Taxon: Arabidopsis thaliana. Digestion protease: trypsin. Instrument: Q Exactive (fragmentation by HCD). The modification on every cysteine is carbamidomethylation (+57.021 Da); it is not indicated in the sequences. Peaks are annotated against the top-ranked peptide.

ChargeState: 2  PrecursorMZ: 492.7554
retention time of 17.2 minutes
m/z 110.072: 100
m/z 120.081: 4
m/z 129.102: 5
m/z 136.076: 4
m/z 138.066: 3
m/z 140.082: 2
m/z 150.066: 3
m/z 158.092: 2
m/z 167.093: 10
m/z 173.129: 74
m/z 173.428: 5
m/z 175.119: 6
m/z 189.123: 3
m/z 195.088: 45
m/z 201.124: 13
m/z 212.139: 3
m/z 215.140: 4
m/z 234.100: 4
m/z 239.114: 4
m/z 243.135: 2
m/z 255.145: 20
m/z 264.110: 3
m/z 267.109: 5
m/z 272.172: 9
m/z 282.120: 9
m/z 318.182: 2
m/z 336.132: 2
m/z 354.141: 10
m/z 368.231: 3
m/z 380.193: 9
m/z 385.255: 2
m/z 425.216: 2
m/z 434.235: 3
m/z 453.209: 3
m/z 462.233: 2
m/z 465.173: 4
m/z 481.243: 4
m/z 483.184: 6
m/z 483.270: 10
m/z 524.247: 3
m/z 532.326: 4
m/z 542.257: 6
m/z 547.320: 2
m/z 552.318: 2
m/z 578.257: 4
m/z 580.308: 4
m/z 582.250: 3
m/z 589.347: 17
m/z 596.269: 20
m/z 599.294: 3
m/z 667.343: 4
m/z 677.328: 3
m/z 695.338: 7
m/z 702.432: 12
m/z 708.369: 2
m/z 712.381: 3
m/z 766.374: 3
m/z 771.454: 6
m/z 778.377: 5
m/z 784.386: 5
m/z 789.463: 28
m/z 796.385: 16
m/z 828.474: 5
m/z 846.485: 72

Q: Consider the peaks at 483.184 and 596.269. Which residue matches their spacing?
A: Between the peaks lies a gap of 113.085, matching leucine or isoleucine (L/I), for which the residue mass is 113.084.

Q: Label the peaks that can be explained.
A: 110.072 is imm H | 129.102 is y1-18 | 239.114 is a2 | 267.109 is b2 | 465.173 is b4-18 | 483.184 is b4 | 578.257 is b5-18 | 589.347 is y5 | 596.269 is b5

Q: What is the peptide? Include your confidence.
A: HEESILEK
Reliability: fairly confident, 95%
Likely co-fragmented peptide: HGSLGFLPR [z=2] - 175.119 is y1 | 195.088 is b2 | 272.172 is y2 | 282.120 is b3 | 385.255 is y3 | 532.326 is y4 | 599.294 is b6 | 702.432 is y6 | 712.381 is b7 | 789.463 is y7 | 846.485 is y8